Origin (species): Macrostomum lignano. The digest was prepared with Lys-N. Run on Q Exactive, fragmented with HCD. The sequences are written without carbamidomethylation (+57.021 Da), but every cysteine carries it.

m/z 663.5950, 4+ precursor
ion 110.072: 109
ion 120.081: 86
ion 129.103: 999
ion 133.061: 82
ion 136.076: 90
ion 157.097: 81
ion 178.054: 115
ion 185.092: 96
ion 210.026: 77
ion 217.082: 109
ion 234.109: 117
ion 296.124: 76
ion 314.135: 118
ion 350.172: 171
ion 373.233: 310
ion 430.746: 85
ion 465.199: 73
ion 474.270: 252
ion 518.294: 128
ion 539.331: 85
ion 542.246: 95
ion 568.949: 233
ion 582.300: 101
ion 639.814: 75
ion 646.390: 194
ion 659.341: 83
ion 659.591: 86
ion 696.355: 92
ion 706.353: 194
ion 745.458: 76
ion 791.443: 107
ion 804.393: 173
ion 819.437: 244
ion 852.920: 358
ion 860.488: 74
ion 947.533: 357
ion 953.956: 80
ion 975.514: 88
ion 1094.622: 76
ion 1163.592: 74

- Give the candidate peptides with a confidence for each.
  KERYELKPSELDSTDDVKRTEL - very high

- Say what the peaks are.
  y15++: 852.92
b7: 947.53
y6++: 373.23
b7++: 474.27
b6: 819.44
y15+++: 568.95
y5: 646.39
b5: 706.35
y14++: 804.39
y4: 518.29
int(PSE): 314.14
int(SE): 217.08
a6: 791.44
y10++: 582.30
int(PS): 185.09
int(PSELD): 542.25
y12++: 696.36
Imm-Y: 136.08
y8: 975.51
precursor-NH3++++ M+1: 659.59
y7++: 430.75
precursor-NH3++++: 659.34
int(PS-CO): 157.10
b16++: 953.96
int(PSE-H2O): 296.12
y6: 745.46
y11++: 639.81
y10: 1163.59
y7: 860.49

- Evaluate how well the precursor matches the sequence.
  Calc. m/z 663.5935, error +2.2 ppm.